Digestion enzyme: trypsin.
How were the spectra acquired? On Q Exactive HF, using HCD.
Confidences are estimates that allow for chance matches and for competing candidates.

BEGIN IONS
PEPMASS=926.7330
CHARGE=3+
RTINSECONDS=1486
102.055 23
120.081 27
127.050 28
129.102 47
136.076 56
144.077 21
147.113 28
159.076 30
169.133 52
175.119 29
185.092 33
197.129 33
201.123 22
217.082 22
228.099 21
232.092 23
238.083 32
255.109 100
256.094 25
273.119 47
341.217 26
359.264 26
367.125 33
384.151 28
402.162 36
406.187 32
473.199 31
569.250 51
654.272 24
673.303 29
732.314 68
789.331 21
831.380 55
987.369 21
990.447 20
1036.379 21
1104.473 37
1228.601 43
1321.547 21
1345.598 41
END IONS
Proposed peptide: [Carbamidomethyl]-SSSTAYM[Oxidation]ELNSLTSEDSAVYYC[Carbamidomethyl]AR (confidence 0.35)
Explained peaks: 102.055 is immonium E, 136.076 is immonium Y, 175.119 is y1, 232.092 is b2, 402.162 is b4-H2O, 406.187 is y3, 473.199 is b5-H2O, 569.250 is y4, 654.272 is b6, 732.314 is y5, 831.380 is y6, 1104.473 is y9